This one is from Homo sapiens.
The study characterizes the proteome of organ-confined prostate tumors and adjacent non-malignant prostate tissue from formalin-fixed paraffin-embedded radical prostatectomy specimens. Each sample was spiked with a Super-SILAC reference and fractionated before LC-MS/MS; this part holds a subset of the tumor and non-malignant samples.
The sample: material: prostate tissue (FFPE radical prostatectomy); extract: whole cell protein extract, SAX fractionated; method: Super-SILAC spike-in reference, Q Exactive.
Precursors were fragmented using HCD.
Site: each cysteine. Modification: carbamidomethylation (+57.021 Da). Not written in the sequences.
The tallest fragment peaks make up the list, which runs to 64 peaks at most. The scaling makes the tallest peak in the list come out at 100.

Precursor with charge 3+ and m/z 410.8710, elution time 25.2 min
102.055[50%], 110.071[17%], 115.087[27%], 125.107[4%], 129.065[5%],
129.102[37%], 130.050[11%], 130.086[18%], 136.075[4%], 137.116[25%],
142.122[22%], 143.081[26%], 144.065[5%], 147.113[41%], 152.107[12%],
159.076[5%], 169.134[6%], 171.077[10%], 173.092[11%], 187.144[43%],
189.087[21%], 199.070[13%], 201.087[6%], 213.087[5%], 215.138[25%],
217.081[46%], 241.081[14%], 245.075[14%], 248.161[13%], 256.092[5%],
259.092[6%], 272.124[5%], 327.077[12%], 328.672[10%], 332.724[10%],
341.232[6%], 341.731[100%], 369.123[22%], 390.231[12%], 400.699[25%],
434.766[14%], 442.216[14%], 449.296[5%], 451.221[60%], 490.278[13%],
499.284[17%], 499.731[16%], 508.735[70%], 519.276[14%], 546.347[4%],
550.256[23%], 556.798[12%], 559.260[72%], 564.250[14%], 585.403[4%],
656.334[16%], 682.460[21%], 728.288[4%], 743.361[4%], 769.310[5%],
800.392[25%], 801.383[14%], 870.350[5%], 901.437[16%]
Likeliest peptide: LTDTGSHEAATK (0.99)
Mods: none
Calculated mass: 1229.5888 Da
Explained intensity: 64%
Bond coverage: 10 of 11
From protein: Dehydrogenase/reductase SDR family member 7 (DHRS7, Q9Y394)
Protein positions: 112-123
Organism: Homo sapiens
Precursor neutral mass: 1229.591 Da
Peak assignments: 102.06 (immonium E), 110.07 (immonium H), 115.09 (internal AA-CO), 129.10 (y1-H2O), 130.09 (y1-NH3), 143.08 (internal AA), 147.11 (y1), 159.08 (internal TG), 173.09 (internal AT), 187.14 (a2), 189.09 (internal TD-CO), 199.07 (internal TD-H2O), 201.09 (internal EA), 215.14 (b2), 217.08 (internal TD), 248.16 (y2), 272.12 (internal EAA), 328.67 (y6(2+)), 390.23 (y4), 400.70 (y8(2+)), 442.22 (y9-H2O(2+)), 451.22 (y9(2+)), 499.73 (y10-H2O(2+)), 508.74 (y10(2+)), 519.28 (y5), 550.26 (y11-H2O(2+)), 559.26 (y11(2+)), 656.33 (y6), 743.36 (y7), 800.39 (y8), 901.44 (y9)